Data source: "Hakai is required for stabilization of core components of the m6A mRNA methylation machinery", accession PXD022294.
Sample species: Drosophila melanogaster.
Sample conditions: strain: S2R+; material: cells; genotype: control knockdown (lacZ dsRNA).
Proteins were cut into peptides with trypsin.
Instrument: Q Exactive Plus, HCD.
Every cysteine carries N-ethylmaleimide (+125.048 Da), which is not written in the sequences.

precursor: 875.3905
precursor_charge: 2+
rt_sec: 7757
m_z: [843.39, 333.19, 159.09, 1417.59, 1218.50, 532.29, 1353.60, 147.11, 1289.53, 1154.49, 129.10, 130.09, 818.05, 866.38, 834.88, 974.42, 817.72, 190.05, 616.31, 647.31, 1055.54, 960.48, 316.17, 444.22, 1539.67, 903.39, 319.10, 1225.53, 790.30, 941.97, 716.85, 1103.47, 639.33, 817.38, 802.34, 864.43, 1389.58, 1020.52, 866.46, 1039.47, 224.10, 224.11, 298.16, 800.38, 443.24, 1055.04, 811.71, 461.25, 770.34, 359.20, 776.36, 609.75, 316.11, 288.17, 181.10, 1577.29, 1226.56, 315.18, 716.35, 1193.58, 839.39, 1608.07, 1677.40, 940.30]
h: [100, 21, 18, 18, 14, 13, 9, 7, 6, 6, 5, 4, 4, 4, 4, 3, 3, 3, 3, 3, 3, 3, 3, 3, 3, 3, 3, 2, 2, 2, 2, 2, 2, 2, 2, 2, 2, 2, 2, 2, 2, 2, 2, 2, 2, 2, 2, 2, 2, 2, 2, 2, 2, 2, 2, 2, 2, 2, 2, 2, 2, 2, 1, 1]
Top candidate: [+42.0106]-M[+15.9949]EAERDLAEDAQWK (99%)
Molecular formula: C73H112N20O28S | Mass error: -0.6 ppm | Bonds covered: 11 of 13 | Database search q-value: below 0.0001 | Protein: Filamin-A (cher, Q9VEN1) | Organism: Drosophila melanogaster
Matched peaks:
y1	147.11
y2	333.19
y3	461.25
y4	532.29
y5	647.31
y6	776.36
y8	960.48
y10^2+	616.31
y12^2+	716.35
b1	190.05
b2	319.10
b6	790.30
b7	903.39
b8	974.42
b9	1103.47
b10	1218.50
b10^2+	609.75
b11	1289.53
b12	1417.59
b13^2+	802.34
y1-18	129.10
y1-17	130.09
y2-18	315.18
y2-17	316.17
y3-18	443.24
y3-17	444.22
b7-64	839.39
b9-64	1039.47
b10-64	1154.49
b11-64	1225.53
b12-64	1353.60
b13-64	1539.67
parent-64^2+	843.39
parent-18^2+	866.38
internal AED	316.11
W immonium	159.09
y12^2+ isotope	716.85